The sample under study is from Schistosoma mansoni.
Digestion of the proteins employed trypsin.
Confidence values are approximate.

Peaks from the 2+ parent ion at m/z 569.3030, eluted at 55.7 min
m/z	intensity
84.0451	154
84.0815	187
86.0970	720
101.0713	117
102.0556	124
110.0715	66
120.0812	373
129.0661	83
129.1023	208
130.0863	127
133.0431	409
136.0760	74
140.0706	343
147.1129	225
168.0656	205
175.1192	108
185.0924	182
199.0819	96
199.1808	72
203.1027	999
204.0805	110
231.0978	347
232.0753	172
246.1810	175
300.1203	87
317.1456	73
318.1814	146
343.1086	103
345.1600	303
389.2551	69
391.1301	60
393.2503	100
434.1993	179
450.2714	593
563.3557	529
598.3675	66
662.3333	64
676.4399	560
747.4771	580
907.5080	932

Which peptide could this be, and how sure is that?
- TEC(+57.02)ALLGFVK: almost certain, 99%

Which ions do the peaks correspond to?
m/z 84.0451: imm(E-H2O)
m/z 84.0815: imm(K-NH3)
m/z 86.0970: imm(L/I)
m/z 102.0556: imm(E)
m/z 120.0812: imm(F)
m/z 129.1023: y1-H2O
m/z 130.0863: y1-NH3
m/z 133.0431: imm(C(cam))
m/z 147.1129: y1
m/z 203.1027: a2
m/z 204.0805: internal C(+57.02)A-CO
m/z 231.0978: b2
m/z 232.0753: internal C(+57.02)A
m/z 246.1810: y2
m/z 318.1814: internal LGF
m/z 345.1600: internal C(+57.02)AL
m/z 391.1301: b3
m/z 393.2503: y3
m/z 450.2714: y4
m/z 563.3557: y5
m/z 676.4399: y6
m/z 747.4771: y7
m/z 907.5080: y8

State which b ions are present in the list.
b2 and b3.

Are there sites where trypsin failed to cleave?
No.